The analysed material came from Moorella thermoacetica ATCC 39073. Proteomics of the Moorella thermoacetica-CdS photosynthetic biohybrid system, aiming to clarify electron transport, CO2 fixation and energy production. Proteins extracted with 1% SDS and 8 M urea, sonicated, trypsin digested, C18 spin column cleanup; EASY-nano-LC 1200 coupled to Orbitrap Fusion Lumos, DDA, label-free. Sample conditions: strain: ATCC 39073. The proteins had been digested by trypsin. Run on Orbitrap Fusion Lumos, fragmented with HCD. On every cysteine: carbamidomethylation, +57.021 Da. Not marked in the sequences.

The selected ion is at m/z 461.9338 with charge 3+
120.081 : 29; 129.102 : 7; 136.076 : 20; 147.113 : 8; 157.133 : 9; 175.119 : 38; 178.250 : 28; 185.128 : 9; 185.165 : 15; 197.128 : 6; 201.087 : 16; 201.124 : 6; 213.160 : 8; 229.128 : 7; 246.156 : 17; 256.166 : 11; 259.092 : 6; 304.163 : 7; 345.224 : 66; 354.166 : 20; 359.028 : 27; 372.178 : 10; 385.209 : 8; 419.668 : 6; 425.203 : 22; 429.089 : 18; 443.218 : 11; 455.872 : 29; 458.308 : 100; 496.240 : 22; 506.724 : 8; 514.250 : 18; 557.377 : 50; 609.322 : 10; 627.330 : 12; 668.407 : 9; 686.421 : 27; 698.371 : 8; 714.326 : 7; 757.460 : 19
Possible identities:
  EELAALAEVIVAR (almost certain, 99%)
Chemical formula: C61H106N16O20
Measured neutral mass: 1382.780 Da
Order not shown by the fragments: none
Explained peaks: y1 = 175.119 | y2 = 246.156 | y3 = 345.224 | y4 = 458.308 | y5 = 557.377 | y6 = 686.421 | y7 = 757.460 | b2 = 259.092 | b3 = 372.178 | b4 = 443.218 | b5 = 514.250 | b6 = 627.330 | b7 = 698.371 | y2-NH3 = 229.128 | y6-H2O = 668.407 | b3-H2O = 354.166 | b4-H2O = 425.203 | b5-H2O = 496.240 | b6-H2O = 609.322 | internal-LA-CO = 157.133 | internal-LA = 185.128 | internal-VI-CO = 185.165 | internal-AE = 201.087 | internal-VI = 213.160 | internal-LAA = 256.166 | internal-ELAA = 385.209